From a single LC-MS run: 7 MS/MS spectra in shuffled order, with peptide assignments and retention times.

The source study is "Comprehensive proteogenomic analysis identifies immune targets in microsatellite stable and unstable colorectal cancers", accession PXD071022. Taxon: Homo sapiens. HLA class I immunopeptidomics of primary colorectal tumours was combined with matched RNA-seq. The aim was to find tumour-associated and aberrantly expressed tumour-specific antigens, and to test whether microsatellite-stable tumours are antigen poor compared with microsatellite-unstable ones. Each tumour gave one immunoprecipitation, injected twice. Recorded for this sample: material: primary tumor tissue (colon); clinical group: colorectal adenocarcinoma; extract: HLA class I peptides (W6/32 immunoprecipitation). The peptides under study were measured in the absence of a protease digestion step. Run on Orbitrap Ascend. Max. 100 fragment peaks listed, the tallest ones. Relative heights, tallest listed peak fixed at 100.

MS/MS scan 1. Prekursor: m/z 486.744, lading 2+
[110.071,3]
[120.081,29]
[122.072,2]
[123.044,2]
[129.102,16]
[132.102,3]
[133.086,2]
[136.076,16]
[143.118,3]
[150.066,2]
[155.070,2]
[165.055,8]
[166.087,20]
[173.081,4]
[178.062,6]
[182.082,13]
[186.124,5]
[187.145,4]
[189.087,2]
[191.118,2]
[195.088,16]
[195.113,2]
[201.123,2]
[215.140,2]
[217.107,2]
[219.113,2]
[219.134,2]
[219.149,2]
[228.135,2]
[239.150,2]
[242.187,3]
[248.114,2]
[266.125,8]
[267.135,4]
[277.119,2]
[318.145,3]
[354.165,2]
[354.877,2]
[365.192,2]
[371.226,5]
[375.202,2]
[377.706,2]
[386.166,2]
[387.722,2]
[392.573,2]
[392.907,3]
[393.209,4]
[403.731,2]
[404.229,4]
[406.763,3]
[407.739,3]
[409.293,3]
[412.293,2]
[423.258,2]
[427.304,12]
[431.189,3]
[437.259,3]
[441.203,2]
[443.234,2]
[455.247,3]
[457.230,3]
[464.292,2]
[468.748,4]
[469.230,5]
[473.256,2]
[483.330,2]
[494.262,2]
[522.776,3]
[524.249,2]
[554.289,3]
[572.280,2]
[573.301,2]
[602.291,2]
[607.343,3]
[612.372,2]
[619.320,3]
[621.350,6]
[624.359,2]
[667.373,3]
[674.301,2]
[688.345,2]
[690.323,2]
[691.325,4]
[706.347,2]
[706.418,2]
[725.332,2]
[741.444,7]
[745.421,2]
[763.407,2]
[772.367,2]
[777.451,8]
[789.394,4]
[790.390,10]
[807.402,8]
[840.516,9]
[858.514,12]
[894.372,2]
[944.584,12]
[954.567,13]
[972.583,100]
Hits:
#1 GKAFSQSTF, probability 99%
Fragment assignments:
* 120.08 = Imm-F
* 166.09 = y1
* 186.12 = b2
* 239.15 = b3-H2O
* 267.14 = y2
* 354.17 = y3
* 404.23 = b4
* 473.26 = b5-H2O
* 602.29 = b6-NH3
* 619.32 = b6
* 688.35 = b7-H2O
* 706.35 = b7
* 789.39 = b8-H2O
* 807.40 = b8
RT (min): 48.5

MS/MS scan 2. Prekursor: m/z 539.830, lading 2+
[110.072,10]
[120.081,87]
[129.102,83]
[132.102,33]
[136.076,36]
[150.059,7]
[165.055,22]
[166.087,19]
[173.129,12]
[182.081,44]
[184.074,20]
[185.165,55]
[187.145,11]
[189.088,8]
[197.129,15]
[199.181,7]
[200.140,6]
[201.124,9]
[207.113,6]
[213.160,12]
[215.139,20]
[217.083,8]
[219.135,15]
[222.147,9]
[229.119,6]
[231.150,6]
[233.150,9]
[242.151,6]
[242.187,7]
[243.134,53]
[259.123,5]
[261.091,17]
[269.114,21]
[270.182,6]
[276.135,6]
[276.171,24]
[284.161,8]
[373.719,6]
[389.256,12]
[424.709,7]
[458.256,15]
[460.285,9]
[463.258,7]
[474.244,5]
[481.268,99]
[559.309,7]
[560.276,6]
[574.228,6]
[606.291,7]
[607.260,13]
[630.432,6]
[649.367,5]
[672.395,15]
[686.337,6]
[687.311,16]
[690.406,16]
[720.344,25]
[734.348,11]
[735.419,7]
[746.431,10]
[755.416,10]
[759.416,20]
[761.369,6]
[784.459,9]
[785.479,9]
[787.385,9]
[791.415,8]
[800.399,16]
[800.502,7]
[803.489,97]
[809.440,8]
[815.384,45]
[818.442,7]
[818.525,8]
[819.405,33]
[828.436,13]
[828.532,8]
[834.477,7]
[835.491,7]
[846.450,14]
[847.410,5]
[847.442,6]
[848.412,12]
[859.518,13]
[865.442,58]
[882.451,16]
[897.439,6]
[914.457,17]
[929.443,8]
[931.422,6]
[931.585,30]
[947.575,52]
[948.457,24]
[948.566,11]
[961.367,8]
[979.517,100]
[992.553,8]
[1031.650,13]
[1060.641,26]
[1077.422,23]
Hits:
#1 FKIKITSEL, probability 99%
Fragment assignments:
* 120.08 = Imm-F
* 132.10 = y1
* 243.13 = y2-H2O
* 276.17 = b2
* 389.26 = b3
* 630.43 = b5
* 672.40 = y6-H2O
* 690.41 = y6
* 785.48 = y7-H2O
* 800.50 = b7-H2O
* 803.49 = y7
* 931.59 = y8
RT (min): 76.3

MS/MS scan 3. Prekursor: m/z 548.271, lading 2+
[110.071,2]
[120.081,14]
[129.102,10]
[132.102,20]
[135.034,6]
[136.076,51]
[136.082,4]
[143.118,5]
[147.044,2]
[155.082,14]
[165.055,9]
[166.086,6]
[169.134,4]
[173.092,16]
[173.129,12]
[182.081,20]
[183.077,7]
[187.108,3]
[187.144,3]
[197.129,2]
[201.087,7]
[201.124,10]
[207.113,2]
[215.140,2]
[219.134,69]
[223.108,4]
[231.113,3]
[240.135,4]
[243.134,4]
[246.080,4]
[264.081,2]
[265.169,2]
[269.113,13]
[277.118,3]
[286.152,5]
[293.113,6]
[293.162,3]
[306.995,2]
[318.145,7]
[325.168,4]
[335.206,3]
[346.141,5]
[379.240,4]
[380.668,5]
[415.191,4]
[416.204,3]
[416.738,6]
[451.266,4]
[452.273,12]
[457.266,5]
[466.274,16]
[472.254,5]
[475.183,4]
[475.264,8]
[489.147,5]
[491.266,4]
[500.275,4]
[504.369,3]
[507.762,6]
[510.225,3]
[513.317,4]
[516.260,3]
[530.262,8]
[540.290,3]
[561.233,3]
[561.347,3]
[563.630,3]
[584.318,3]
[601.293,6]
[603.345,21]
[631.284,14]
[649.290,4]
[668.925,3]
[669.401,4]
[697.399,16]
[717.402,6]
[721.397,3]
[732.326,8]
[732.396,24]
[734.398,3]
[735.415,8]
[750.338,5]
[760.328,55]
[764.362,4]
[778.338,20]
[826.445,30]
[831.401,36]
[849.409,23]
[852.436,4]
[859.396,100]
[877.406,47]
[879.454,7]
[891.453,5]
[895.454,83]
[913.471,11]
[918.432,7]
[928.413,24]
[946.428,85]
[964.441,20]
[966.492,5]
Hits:
#1 EAYEREVSL, probability 99%
Fragment assignments:
* 132.10 = y1
* 136.08 = Imm-Y
* 173.09 = a2
* 183.08 = b2-H2O
* 187.11 = int. VS
* 201.09 = b2
* 201.12 = y2-H2O
* 219.13 = y2
* 286.15 = int. ER
* 293.11 = int. YE
* 346.14 = b3-H2O
* 380.67 = b6-H2O^2+
* 415.19 = int. ERE
* 472.25 = int. REVS
* 475.18 = b4-H2O
* 603.35 = y5
* 631.28 = b5-H2O
* 649.29 = b5
* 732.40 = y6
* 750.34 = a6
* 760.33 = b6-H2O
* 778.34 = b6
* 849.41 = a7
* 859.40 = b7-H2O
* 877.41 = b7
* 895.45 = y7
* 946.43 = b8-H2O
* 964.44 = b8
* 966.49 = y8
Another precursor seems to contribute: GQRELIESY [z=2] - y1 182.08, y2 269.11, b5 584.32, b6 697.40, b7 826.45, b8 913.47
RT (min): 55.7

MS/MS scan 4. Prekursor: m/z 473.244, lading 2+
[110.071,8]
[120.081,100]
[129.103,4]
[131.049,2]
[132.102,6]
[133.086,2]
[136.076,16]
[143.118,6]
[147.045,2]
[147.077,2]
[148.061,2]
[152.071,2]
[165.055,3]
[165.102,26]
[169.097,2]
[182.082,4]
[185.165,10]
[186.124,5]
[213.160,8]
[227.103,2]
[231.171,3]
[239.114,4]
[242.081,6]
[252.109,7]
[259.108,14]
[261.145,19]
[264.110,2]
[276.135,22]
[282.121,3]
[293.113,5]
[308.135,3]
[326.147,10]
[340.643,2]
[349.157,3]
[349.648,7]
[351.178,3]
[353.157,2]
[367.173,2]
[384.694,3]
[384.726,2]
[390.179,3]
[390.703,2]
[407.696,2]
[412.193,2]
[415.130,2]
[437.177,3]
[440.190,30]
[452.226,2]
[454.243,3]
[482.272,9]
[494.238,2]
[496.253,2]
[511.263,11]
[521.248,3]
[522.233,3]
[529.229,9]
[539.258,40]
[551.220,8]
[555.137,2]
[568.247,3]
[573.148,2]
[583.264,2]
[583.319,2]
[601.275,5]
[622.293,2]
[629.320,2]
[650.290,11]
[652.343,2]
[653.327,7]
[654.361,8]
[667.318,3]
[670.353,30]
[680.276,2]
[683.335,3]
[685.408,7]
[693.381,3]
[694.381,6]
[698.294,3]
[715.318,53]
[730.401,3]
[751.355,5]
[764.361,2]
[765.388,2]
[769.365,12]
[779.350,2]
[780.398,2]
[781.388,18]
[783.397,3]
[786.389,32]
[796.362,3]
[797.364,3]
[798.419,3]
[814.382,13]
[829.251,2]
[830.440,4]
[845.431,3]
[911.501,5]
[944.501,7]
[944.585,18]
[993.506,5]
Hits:
#1 FQSTHNVI, probability 99%
Fragment assignments:
* 110.07 = Imm-H
* 120.08 = Imm-F
* 132.10 = y1
* 213.16 = y2-H2O
* 231.17 = y2
* 239.11 = int. TH
* 252.11 = int. HN
* 259.11 = b2-NH3
* 276.14 = b2
* 308.14 = int. STH-H2O
* 326.15 = int. STH
* 349.16 = b6-H2O^2+
* 349.65 = b6-NH3^2+
* 351.18 = int. HNV
* 353.16 = int. THN
* 390.70 = y7-H2O^2+
* 407.70 = b7^2+
* 440.19 = int. STHN
* 452.23 = int. THNV
* 482.27 = y4
* 583.26 = b5-H2O
* 583.32 = y5
* 601.28 = b5
* 652.34 = y6-H2O
* 653.33 = y6-NH3
* 670.35 = y6
* 698.29 = b6-NH3
* 715.32 = b6
* 780.40 = y7-H2O
* 781.39 = y7-NH3
* 786.39 = a7
* 797.36 = b7-NH3
* 798.42 = y7
* 814.38 = b7
RT (min): 42.2

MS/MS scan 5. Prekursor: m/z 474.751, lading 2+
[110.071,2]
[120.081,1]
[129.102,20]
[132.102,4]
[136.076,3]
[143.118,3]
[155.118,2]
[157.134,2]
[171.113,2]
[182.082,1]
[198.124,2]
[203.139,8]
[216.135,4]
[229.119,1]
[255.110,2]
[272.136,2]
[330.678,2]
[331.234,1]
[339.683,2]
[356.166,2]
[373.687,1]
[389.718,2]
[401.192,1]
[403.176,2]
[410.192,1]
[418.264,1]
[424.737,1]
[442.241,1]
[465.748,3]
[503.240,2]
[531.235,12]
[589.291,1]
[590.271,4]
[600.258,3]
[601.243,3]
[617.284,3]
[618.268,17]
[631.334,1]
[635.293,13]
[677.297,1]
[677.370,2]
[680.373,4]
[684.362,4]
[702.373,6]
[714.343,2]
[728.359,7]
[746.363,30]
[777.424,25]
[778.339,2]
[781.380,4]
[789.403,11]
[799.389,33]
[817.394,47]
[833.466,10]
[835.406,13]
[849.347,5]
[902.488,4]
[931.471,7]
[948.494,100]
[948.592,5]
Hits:
#1 DRMQSKAL, probability 99%
Fragment assignments:
* 132.10 = y1
* 198.12 = int. SK-H2O
* 203.14 = y2
* 216.14 = int. SK
* 255.11 = b2-NH3
* 272.14 = b2
* 331.23 = y3
* 373.69 = b6^2+
* 403.18 = b3
* 418.26 = y4
* 465.75 = precursor-H2O^2+
* 503.24 = a4
* 531.24 = b4
* 590.27 = a5
* 600.26 = b5-H2O
* 601.24 = b5-NH3
* 618.27 = b5
* 677.37 = y6
* 728.36 = b6-H2O
* 746.36 = b6
* 789.40 = a7
* 799.39 = b7-H2O
* 817.39 = b7
* 833.47 = y7
* 948.49 = precursor
RT (min): 21.8

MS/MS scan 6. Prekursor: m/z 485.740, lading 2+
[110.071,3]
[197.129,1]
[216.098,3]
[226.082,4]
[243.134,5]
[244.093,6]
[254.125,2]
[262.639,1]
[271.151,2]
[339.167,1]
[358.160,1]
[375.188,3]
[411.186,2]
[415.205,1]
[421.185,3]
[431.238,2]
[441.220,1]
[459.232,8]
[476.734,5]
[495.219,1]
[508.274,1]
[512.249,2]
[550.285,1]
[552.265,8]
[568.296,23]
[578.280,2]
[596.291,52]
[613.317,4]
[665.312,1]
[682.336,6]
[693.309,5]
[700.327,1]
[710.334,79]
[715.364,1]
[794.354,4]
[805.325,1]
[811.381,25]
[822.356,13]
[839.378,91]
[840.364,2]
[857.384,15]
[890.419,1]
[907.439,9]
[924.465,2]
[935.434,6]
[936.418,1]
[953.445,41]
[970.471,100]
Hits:
#1 NRSTHNEL, probability 99%
Fragment assignments:
* 110.07 = Imm-H
* 216.10 = int. NE-CO
* 226.08 = int. NE-H2O
* 243.13 = y2-H2O
* 244.09 = int. NE
* 254.13 = b2-NH3
* 271.15 = b2
* 358.16 = y3-NH3
* 375.19 = y3
* 411.19 = b7-H2O^2+
* 431.24 = a4
* 441.22 = b4-H2O
* 459.23 = b4
* 476.73 = precursor-H2O^2+
* 495.22 = y4-NH3
* 512.25 = y4
* 568.30 = a5
* 578.28 = b5-H2O
* 596.29 = b5
* 682.34 = a6
* 693.31 = b6-NH3
* 700.33 = y6
* 710.33 = b6
* 811.38 = a7
* 822.36 = b7-NH3
* 839.38 = b7
* 970.47 = precursor
RT (min): 12.8

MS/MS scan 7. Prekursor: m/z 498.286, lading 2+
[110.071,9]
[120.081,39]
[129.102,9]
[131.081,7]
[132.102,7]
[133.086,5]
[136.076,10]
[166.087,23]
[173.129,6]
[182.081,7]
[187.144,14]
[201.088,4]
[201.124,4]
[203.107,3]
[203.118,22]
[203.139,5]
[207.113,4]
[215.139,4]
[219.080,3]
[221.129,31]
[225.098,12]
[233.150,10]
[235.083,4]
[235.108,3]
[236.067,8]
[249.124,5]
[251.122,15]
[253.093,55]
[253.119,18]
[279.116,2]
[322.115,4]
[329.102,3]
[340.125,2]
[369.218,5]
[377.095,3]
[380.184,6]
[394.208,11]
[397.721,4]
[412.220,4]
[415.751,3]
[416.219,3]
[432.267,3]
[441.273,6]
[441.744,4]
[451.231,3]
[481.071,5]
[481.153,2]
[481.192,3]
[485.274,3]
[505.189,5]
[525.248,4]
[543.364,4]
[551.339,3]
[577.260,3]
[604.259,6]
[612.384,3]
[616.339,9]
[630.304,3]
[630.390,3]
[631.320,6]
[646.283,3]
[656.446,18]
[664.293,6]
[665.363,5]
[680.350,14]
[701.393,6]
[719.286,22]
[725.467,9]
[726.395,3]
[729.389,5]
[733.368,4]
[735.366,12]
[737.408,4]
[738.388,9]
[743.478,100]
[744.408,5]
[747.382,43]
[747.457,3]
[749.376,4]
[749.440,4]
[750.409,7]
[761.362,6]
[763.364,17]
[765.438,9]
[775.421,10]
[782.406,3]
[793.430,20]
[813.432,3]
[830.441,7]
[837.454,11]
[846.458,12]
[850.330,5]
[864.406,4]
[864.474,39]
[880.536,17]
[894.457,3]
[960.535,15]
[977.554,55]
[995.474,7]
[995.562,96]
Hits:
#1 DHSIRALAL, probability 99%
Fragment assignments:
* 110.07 = Imm-H
* 132.10 = y1
* 203.14 = y2
* 225.10 = a2
* 235.08 = b2-H2O
* 253.09 = b2
* 322.12 = b3-H2O
* 340.13 = b3
* 543.36 = y5
* 656.45 = y6
* 680.35 = b6
* 725.47 = y7-H2O
* 743.48 = y7
* 765.44 = a7
* 775.42 = b7-H2O
* 793.43 = b7
* 846.46 = b8-H2O
* 864.47 = b8
* 880.54 = y8
* 995.56 = precursor
RT (min): 65.4